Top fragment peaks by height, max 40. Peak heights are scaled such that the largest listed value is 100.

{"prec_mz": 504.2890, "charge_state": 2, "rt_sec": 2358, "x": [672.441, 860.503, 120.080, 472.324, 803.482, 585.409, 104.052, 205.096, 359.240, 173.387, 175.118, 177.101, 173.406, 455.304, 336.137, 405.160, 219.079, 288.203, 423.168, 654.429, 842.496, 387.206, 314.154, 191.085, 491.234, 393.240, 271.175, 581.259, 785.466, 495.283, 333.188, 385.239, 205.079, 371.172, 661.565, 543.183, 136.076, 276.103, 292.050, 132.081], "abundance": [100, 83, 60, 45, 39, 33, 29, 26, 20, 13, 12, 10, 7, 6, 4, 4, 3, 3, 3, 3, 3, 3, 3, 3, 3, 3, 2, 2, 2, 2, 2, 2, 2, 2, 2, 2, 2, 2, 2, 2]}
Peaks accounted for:
y1+ +R 175.118
y2+ +I 288.203
y3+ +A 359.240
y4+ +L 472.324
y5+ +L 585.409
y6+ +S 672.441
y7+ +M 803.482
y8+ +G 860.503
b2+ +FG 205.096
b3+ +M 336.137
b4+ +S 423.168
y2-NH3+ 271.175
y4-NH3+ 455.304
y6-H2O+ 654.429
y7-H2O+ 785.466
y7-H2O++ 393.240
y8-H2O+ 842.496
b4-H2O+ 405.160
a2+ 177.101
precursor-H2O++ 495.283
internal MS-CO 191.085
internal MS 219.079
internal GMS 276.103
imm(M) 104.052
imm(F) 120.080
Shortlist:
#1 FGMSLLAIR | very high, 99%
Monoisotopic mass: 1006.5634 Da
Share of listed intensity explained: 91%
Backbone bonds with an ion: 8 of 8
Source protein: Leucine/isoleucine/valine transporter permease subunit (FEAC_28870, A0A0D8FR04)
Measured neutral mass: 1006.563 Da
Stretches of unproven order: none

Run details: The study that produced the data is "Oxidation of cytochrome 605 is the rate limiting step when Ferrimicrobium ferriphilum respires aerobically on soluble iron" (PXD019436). The sample was sourced from Ferrimicrobium acidiphilum DSM 19497. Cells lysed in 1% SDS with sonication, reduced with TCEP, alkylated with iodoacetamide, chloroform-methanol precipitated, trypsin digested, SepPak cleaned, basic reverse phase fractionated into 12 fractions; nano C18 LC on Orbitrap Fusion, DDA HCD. Sample conditions: run type: fraction series; strain: DSM 19497; material: cells; fraction: basic reverse phase fraction 05. Proteins were digested with trypsin. MS2 spectra: HCD, acquired on Orbitrap Fusion.